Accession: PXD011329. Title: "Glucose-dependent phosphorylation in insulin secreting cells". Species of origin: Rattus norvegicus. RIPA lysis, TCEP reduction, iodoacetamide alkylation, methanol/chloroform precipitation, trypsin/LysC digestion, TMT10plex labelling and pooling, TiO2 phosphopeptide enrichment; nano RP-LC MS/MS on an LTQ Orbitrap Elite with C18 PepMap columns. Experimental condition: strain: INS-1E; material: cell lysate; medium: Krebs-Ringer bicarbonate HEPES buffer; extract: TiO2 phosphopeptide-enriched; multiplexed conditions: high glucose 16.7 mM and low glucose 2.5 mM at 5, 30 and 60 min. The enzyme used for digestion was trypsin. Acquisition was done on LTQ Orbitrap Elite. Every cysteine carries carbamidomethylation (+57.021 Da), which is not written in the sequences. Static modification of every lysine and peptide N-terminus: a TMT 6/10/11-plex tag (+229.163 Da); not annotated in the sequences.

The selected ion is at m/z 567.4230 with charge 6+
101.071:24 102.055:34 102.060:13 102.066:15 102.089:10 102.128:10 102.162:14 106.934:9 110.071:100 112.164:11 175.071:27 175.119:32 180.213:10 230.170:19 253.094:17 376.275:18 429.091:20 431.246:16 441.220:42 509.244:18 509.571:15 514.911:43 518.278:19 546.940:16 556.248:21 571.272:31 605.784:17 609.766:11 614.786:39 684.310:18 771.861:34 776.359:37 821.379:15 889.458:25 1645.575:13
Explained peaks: {"175.119": "y1 +R", "441.220": "y3 +HE", "556.248": "y4 +D", "684.310": "y5 +Q", "609.766": "y10^2", "771.861": "y13^2 +PAR", "514.911": "y13^3", "431.246": "b3 +GGS", "518.278": "b4 +S", "776.359": "b6 +EE", "889.458": "b7 +L", "571.272": "b9^2 +HD", "614.786": "b10^2 +S", "605.784": "b10-H2O^2", "175.071": "internal SS", "253.094": "internal HD", "101.071": "imm. Q", "102.055": "imm. E", "110.071": "imm. H", "230.170": "cleaved tag"}
Proposed sequence: GGSSEELHDSPQDSSDPARPGNEHQDHER (prob. 0.90)
Modified residues: only the fixed ones
Molecular formula: C133[13C]4H208N45[15N]O56
Error: -0.1 ppm
Explained intensity: 75%
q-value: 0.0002
Observed mass: 3398.494 Da